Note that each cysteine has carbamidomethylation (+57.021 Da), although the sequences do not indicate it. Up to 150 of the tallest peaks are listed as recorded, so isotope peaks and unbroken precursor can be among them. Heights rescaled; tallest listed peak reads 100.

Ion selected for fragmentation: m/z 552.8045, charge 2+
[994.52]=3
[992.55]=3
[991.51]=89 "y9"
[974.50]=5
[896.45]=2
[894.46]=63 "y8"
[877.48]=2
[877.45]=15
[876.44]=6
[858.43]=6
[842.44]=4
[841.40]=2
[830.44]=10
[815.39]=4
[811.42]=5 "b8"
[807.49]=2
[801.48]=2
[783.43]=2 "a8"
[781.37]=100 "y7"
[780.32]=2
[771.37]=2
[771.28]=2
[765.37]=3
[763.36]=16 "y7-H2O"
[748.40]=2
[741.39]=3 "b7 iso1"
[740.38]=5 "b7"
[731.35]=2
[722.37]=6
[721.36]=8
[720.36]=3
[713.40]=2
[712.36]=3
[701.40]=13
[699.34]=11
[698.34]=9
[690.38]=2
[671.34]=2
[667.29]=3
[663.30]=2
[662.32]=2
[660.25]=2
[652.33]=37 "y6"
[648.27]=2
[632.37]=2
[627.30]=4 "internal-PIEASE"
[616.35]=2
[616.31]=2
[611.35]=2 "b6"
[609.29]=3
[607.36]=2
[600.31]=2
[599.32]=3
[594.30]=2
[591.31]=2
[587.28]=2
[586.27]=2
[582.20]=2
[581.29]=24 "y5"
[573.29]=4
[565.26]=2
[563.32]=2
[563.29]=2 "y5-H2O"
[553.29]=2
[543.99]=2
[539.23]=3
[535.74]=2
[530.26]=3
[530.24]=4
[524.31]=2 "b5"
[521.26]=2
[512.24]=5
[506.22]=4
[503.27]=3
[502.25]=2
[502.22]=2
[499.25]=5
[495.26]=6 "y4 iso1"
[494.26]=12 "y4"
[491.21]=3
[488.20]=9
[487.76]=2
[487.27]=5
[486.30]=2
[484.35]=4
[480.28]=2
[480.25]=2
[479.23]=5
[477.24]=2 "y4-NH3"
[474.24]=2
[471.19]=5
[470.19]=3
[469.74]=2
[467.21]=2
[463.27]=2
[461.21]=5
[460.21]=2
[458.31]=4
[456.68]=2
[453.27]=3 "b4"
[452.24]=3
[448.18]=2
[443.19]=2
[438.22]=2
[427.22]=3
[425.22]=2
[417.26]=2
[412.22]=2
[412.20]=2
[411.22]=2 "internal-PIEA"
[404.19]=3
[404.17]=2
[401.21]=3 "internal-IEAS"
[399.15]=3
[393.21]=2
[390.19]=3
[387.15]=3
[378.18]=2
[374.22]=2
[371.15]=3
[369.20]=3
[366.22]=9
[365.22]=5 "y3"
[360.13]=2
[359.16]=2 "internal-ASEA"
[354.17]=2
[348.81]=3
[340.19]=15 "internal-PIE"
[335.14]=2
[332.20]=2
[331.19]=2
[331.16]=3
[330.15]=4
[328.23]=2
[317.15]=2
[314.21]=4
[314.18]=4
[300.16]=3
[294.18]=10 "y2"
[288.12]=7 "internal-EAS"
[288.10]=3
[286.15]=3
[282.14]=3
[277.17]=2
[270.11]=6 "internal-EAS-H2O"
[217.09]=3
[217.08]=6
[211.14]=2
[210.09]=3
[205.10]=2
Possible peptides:
- IPIEASEAFK (prob. 0.99)
Elemental formula: C51H81N11O16; Precursor mass error: +7.4 ppm; Bond coverage: 8 of 9; Neutral mass: 1103.594 Da; Residues whose order the peaks leave open: F9-K10

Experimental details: For digestion, trypsin was used. Recorded on timsTOF Pro.